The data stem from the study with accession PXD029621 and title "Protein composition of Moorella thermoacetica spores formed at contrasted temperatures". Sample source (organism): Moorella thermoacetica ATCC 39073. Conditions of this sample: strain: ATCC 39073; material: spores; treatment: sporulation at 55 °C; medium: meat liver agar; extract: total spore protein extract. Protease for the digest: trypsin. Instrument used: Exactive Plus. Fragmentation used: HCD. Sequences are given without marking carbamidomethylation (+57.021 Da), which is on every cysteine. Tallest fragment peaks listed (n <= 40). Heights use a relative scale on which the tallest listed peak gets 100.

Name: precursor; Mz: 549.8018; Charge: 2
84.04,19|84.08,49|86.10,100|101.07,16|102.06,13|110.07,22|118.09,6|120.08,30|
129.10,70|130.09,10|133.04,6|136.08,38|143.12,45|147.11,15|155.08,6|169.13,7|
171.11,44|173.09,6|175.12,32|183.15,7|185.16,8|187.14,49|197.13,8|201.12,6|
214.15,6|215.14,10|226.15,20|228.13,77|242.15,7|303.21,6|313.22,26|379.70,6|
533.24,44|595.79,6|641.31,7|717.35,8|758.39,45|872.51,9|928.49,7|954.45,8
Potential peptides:
* VAGLPKPTGCV: 99%
Modifications: only the fixed ones
Calculated mass: 1097.5903 Da
Mass error: -1.2 ppm
Explained intensity: 51%
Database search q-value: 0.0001
Neutral mass: 1097.589 Da
Stretches of unproven order: V1-A2, P5-K6, P7-C10
Annotation:
84.04,19 none|84.08,49 imm. K-NH3|86.10,100 imm. L/I|101.07,16 none|102.06,13 none|110.07,22 none|118.09,6 y1+|120.08,30 none|
129.10,70 none|130.09,10 none|133.04,6 imm. C(cam)|136.08,38 none|143.12,45 a2+|147.11,15 none|155.08,6 none|169.13,7 none|
171.11,44 b2+|173.09,6 none|175.12,32 none|183.15,7 none|185.16,8 none|187.14,49 none|197.13,8 none|201.12,6 none|
214.15,6 none|215.14,10 none|226.15,20 internal PK|228.13,77 b3+|242.15,7 internal AGL|303.21,6 none|313.22,26 none|379.70,6 y7++|
533.24,44 y5+|595.79,6 none|641.31,7 internal PKPTGC|717.35,8 none|758.39,45 y7+|872.51,9 none|928.49,7 y9+|954.45,8 none